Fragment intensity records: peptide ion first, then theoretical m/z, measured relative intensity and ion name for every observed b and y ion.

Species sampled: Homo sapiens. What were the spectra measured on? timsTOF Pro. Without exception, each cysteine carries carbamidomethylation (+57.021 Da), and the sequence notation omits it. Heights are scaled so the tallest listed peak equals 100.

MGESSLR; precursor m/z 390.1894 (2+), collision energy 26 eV
BEGIN PEAKS
288.203 = 23 y2
318.112 = 17 b3
375.235 = 12 y3
462.267 = 57 y4
591.310 = 39 y5
648.331 = 100 y6
END PEAKS

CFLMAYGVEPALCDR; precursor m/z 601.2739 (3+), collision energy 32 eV
BEGIN PEAKS
308.106 = 100 b2
421.190 = 77 b3
450.177 = 56 y3
563.261 = 87 y4
623.268 = 39 b5
634.298 = 74 y5
731.350 = 41 y6
843.353 = 62 b7
860.393 = 7 y7
959.461 = 37 y8
END PEAKS

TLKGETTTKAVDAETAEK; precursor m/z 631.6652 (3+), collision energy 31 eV
BEGIN PEAKS
347.193 = 59 y3
400.255 = 26 b4
448.240 = 33 y4
531.277 = 67 y10++
577.283 = 26 y5
630.346 = 16 b6
632.325 = 100 y12++
648.320 = 32 y6
731.393 = 24 b7
763.347 = 9 y7
775.881 = 72 y15++
809.420 = 24 b16++
832.441 = 27 b8
839.928 = 39 y16++
862.415 = 25 y8
896.470 = 40 y17++
933.452 = 28 y9
1162.595 = 23 y11
END PEAKS

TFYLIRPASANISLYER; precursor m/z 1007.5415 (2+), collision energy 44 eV
BEGIN PEAKS
249.123 = 75 b2
304.162 = 74 y2
412.187 = 100 b3
525.271 = 72 b4
638.355 = 21 b5
794.456 = 20 b6
894.468 = 39 y7
1049.578 = 45 b9
END PEAKS

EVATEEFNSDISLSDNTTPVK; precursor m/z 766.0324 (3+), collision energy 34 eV
BEGIN PEAKS
229.118 = 77 b2
343.234 = 69 y3
444.282 = 58 y4
487.761 = 69 y9++
587.819 = 100 y11++
659.288 = 89 b6
659.372 = 35 y6
774.399 = 29 y7
806.357 = 30 b7
861.431 = 49 y8
920.400 = 30 b8
974.515 = 33 y9
1061.547 = 25 y10
1174.631 = 7 y11
1235.543 = 42 b11
END PEAKS

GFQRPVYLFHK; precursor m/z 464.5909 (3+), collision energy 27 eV
BEGIN PEAKS
293.658 = 54 b5++
333.156 = 55 b3
431.240 = 68 y3
481.266 = 23 b8++
489.257 = 100 b4
544.324 = 29 y4
586.310 = 65 b5
594.338 = 78 y9++
685.378 = 56 b6
707.388 = 32 y5
903.509 = 32 y7
END PEAKS

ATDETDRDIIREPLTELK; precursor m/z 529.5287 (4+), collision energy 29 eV
BEGIN PEAKS
260.197 = 37 y2
606.372 = 100 y10++
663.885 = 61 y11++
700.424 = 44 y6
829.467 = 78 y7
1098.652 = 43 y9
END PEAKS

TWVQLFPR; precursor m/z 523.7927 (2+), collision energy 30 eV
BEGIN PEAKS
272.172 = 67 y2
288.134 = 91 b2
387.203 = 80 b3
419.240 = 77 y3
532.324 = 100 y4
628.345 = 63 b5
660.383 = 94 y5
759.451 = 65 y6
945.531 = 36 y7
END PEAKS